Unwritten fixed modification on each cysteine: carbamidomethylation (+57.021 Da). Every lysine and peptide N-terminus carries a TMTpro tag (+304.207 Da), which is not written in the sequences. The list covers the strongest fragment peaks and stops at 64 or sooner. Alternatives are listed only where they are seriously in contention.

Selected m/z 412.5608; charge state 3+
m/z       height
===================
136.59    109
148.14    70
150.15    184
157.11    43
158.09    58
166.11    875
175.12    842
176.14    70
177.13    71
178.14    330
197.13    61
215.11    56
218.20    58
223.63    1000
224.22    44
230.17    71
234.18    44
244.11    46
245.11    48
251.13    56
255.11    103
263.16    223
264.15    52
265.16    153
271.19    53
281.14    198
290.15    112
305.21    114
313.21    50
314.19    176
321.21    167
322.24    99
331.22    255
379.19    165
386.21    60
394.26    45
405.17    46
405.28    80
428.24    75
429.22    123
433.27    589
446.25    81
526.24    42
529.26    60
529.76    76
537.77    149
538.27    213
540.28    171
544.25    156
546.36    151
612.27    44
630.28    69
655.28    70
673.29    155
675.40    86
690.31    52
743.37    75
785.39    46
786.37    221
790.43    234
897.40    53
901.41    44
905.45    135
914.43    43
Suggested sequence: QLEDDRR - firm
PTMs: only the fixed ones
Formula: C44[13C]7H87N15[15N]2O18
Source protein: Paralemmin-1 (Palm, Q9Z0P4)
Species: Mus musculus
Neutral mass: 1234.661 Da
Peak identities:
y3²⁺	223.63
y2²⁺	166.11
y1	175.12
b1	433.27
y2	331.22
b4	790.43
y6-NH3	786.37
y4²⁺	281.14
y2-NH3	314.19
y4-NH3	544.25
y5-NH3	673.29
b2	546.36
b5	905.45
y3-NH3	429.22
tag ion	305.21
b3	675.40
y3	446.25
a1	405.28
y3-H2O	428.24
y1-NH3	158.09
y3-NH3²⁺	215.11
y5	690.31
y2-H2O	313.21
y6-H2O	785.39
y1-H2O	157.11

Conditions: The material is from Mus musculus. The sample: extract: streptavidin-enriched biotinylated proteins; fraction: fraction 1. Digestion was done with trypsin. Tandem mass spectra were obtained by HCD.